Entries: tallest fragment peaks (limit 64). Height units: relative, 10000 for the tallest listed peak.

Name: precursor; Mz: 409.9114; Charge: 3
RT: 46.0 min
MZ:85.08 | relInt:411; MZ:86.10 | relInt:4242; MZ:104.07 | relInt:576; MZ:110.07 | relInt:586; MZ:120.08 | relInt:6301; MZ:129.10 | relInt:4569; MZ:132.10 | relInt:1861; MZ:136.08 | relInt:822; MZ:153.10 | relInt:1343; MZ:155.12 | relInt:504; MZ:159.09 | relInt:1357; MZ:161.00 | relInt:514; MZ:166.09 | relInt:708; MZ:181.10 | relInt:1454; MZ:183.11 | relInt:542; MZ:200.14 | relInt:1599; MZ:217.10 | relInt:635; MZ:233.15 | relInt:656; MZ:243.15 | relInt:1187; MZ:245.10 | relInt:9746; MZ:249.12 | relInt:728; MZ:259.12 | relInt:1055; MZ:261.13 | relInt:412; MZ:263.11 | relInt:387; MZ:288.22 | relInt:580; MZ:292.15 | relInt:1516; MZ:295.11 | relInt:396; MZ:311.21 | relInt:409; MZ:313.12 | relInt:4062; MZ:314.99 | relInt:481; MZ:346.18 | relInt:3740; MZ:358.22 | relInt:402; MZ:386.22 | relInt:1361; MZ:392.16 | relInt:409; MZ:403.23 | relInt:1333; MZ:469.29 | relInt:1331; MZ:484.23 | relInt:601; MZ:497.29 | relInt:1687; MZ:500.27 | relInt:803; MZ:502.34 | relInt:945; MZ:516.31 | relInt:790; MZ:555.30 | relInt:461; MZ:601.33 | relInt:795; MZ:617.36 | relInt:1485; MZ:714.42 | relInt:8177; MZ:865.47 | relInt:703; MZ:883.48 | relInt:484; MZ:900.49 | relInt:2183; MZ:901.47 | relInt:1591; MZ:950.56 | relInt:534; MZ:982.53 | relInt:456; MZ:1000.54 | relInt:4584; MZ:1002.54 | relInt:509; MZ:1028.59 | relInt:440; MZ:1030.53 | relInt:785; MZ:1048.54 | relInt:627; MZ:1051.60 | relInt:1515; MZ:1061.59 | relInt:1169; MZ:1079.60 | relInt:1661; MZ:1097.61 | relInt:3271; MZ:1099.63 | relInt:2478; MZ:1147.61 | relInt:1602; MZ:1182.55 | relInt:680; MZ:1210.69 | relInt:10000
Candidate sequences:
1) KAKWPDRITL - high, 99%
Theoretical neutral mass: 1226.7135 Da | Precursor error: -1.0 ppm | Cleavages seen: 8 of 9 | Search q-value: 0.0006
Marked peaks: {"imm L/I": 86.10, "y1": 132.10, "imm W": 159.09, "b2-NH3": 183.11, "b2": 200.14, "y2": 233.15, "y4-NH3²⁺": 243.15, "b3-NH3": 311.21, "AKW internal": 386.22, "b4-NH3": 497.29, "y4": 502.34, "y5": 617.36, "y6": 714.42, "b7-NH3": 865.47, "y7": 900.49, "y8": 1028.59, "b9-NH3": 1079.60, "y9": 1099.63}

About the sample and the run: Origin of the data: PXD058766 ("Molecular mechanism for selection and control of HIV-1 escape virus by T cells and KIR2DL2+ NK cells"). The study covers Homo sapiens and Human immunodeficiency virus 1. Sample conditions: strain: CD4.221-C*12:02; material: B lymphoblastoid cells; treatment: HIV-1 NL4-3 PolV472A infection; genotype: virus Pol V472A mutant; time: 3 days post infection; extract: HLA class I peptides (W6/32 immunoprecipitation); fraction: even fraction pool. The peptides went into the measurement without being digested by a protease. Spectrometer: Q Exactive HF.